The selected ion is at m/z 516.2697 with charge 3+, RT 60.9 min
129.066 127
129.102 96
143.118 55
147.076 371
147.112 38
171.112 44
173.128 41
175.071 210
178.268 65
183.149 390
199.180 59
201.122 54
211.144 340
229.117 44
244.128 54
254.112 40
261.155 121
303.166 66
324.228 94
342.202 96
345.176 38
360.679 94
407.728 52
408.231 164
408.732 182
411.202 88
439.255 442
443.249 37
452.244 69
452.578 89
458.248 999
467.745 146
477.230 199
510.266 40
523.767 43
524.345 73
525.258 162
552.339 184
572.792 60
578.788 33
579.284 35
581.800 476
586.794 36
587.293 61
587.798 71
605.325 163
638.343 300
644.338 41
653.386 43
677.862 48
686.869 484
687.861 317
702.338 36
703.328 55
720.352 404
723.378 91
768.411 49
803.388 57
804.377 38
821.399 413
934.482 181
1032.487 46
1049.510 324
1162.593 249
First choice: SSPLLDITN[+0.9840]KSENK (firm, 99%)
Chemical formula: C65H111N17O26
Protein: Shugoshin (SGO1, Q08490)
Organism: Saccharomyces cerevisiae
Precursor neutral mass: 1545.787 Da
Assignments: y(1)-H2O at 129.102 | a(2) at 147.076 | y(1) at 147.112 | b(2) at 175.071 | internal-PL-CO at 183.149 | internal-LD-CO at 201.122 | internal-PL at 211.144 | internal-LD at 229.117 | a(3) at 244.128 | b(3)-H2O at 254.112 | y(2) at 261.155 | y(5)++ at 303.166 | internal-PLL at 324.228 | internal-LLD at 342.202 | internal-TN[+0.9840]K at 345.176 | y(6)++ at 360.679 | y(7)++ at 411.202 | internal-PLLD at 439.255 | internal-LDIT at 443.249 | y(12)+++ at 458.248 | y(8)++ at 467.745 | y(4) at 477.230 | parent-H2O+++ at 510.266 | y(9)++ at 525.258 | internal-PLLDI at 552.339 | y(10)-H2O++ at 572.792 | y(10)++ at 581.800 | y(5) at 605.325 | y(11)++ at 638.343 | internal-PLLDIT at 653.386 | y(12)-H2O++ at 677.862 | y(12)++ at 686.869 | y(6)-H2O at 702.338 | y(6)-NH3 at 703.328 | y(6) at 720.352 | y(7)-H2O at 803.388 | y(7)-NH3 at 804.377 | y(7) at 821.399 | y(8) at 934.482 | y(9)-NH3 at 1032.487 | y(9) at 1049.510 | y(10) at 1162.593

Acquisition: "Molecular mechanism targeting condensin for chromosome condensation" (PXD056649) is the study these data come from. The sample is from Saccharomyces cerevisiae. Sample details: material: recombinant Sgo1 (350-590) with Ycg1 (6-932, delta 499-555)-Brn1 (384-529); treatment: BS3 crosslinking; extract: gel band, trypsin digest. The protein sample was treated with trypsin for digestion. The instrument was Orbitrap Fusion Lumos.